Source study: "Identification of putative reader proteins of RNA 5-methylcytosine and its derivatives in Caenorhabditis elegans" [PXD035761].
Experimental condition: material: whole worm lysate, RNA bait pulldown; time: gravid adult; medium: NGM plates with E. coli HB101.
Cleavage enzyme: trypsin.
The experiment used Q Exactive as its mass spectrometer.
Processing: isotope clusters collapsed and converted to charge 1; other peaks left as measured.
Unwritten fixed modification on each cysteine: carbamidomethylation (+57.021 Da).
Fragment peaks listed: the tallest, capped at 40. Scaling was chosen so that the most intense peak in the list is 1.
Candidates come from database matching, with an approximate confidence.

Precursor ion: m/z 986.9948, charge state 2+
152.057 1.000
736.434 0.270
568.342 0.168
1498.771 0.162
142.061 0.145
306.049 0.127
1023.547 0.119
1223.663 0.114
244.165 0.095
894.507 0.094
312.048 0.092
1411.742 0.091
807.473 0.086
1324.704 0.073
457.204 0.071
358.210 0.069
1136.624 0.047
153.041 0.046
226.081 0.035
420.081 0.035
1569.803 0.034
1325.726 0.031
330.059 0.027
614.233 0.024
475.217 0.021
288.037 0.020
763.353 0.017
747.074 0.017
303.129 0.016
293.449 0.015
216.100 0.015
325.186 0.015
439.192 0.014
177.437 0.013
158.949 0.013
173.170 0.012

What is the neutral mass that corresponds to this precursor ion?
Neutral mass = 2 × (m/z − 1.00728) = 1971.975 Da.

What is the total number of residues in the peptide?
The peptide has 20 residues.

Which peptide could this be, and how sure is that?
1. TSNTASSTSLESAPAPLNPK (high, 99%)

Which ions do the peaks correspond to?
{"y2": 244.165, "y3": 358.210, "y5": 568.342, "y7": 736.434, "y8": 807.473, "y9": 894.507, "y10": 1023.547, "y11": 1136.624, "y12": 1223.663, "y13": 1324.704, "y14": 1411.742, "y15": 1498.771, "y16": 1569.803, "b3": 303.129, "b5": 475.217, "b5-H2O": 457.204, "internal NT": 216.100, "internal PLN": 325.186}

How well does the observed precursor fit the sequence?
That is an error of +0.1 ppm, since the calculated m/z is 986.9947.

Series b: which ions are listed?
b3 and b5.

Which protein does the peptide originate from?
RNA_ligase domain-containing protein (CELE_ZK287.7, Q23459), residues 13 to 32.

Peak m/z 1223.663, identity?
Ion y12 is the peak at m/z 1223.663: the last 12 residues (SLESAPAPLNPK), charge 1+.